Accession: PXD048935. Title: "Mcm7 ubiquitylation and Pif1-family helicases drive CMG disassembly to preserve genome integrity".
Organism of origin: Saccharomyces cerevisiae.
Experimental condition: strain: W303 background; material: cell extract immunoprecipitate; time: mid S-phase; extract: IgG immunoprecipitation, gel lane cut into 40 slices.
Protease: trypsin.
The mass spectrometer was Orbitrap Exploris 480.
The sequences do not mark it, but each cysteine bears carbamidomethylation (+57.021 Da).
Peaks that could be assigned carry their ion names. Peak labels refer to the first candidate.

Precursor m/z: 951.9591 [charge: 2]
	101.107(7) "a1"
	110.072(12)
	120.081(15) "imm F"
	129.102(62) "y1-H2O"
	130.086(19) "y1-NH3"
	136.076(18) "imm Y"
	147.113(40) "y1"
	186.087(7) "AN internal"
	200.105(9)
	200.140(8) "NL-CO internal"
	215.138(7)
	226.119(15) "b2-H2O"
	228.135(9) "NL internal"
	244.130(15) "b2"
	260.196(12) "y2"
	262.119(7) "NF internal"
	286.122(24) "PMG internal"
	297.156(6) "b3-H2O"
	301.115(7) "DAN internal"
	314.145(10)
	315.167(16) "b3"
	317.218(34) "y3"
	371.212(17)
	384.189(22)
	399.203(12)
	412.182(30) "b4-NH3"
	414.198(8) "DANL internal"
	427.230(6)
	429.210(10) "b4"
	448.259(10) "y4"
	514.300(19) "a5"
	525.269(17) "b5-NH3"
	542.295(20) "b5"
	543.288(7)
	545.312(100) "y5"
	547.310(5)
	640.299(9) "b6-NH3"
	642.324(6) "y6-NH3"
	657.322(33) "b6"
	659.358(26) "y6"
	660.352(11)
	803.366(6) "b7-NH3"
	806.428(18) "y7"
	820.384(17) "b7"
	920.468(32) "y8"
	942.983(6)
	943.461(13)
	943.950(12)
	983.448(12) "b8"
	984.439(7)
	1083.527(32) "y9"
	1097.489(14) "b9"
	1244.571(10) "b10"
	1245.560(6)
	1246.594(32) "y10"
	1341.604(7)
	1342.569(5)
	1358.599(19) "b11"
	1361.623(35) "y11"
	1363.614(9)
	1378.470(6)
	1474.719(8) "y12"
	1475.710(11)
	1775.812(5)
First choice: KDANLDYYNFNPMGIK [99%]
Modified residues: none
Elemental formula: C86H127N21O26S
Intensity explained: 80%
Bond coverage: 14 of 15
Order taken from the database: K1-D2